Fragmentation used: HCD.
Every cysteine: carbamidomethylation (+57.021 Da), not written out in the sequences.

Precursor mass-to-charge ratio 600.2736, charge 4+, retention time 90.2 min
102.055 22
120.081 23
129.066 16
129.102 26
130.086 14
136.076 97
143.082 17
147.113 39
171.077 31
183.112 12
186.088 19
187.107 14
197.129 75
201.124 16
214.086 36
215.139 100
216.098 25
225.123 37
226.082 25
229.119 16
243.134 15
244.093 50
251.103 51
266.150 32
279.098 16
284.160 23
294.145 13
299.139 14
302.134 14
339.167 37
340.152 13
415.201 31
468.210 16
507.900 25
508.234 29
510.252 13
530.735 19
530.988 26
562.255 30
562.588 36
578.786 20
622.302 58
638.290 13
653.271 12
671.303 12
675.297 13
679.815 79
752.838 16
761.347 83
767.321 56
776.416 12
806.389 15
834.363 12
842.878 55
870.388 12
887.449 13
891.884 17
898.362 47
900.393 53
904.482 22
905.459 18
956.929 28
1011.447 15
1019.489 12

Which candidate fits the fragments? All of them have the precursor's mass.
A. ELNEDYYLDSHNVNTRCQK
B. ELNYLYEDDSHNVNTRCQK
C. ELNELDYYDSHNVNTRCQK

C; ELNELDYYDSHNVNTRCQK.

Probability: 0.99
Fragment assignments: y1 = 147.11, y6 = 806.39, y7 = 905.46, y8++ = 510.25, y9++ = 578.79, y10++ = 622.30, y10+++ = 415.20, y11++ = 679.82, y12++ = 761.35, y12+++ = 507.90, y13++ = 842.88, y13+++ = 562.26, y14++ = 900.39, y15++ = 956.93, y15+++ = 638.29, b2 = 243.13, y1-H2O = 129.10, y1-NH3 = 130.09, y7-H2O = 887.45, y11-NH3++ = 671.30, y12-NH3++ = 752.84, y13-NH3++ = 834.36, y14-NH3++ = 891.88, b2-H2O = 225.12, b3-H2O = 339.17, b3-NH3 = 340.15, b4-H2O = 468.21, a1 = 102.06, a2 = 215.14, internal-LD-CO = 201.12, internal-NT = 216.10, internal-NE-H2O = 226.08, internal-LD = 229.12, internal-NE = 244.09, internal-DY-CO = 251.10, internal-DY = 279.10, immonium Y = 136.08, y12+++ 13C = 508.23, y13+++ 13C = 562.59